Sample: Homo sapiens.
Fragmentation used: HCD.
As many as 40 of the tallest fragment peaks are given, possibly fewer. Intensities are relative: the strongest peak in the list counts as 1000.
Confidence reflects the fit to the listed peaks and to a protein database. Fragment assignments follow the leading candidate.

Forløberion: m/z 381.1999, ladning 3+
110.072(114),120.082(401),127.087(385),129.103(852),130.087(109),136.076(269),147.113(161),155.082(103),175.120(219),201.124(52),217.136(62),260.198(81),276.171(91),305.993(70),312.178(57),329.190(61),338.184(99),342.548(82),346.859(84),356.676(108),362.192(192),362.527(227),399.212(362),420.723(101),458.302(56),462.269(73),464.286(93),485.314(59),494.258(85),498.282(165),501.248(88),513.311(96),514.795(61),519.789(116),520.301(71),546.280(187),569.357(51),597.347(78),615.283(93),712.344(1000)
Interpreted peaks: y1 = 175.120, y2 = 338.184, y3 = 501.248, y5 = 712.344, y5^2 = 356.676, y6^2 = 420.723, y7^2 = 494.258, y8^3 = 362.192, b2 = 155.082, a2 = 127.087, internal FK = 276.171, imm F = 120.082, imm Y = 136.076, y8^3 iso1 = 362.527
Proposed sequence: GPFKPNYYR
Conf.: secure
Molecular formula: C55H76N14O13; Precursor mass error: +5.5 ppm; Explained intensity: 50%; Bond coverage: 7 of 8; Residues the ladder does not order: P5-N6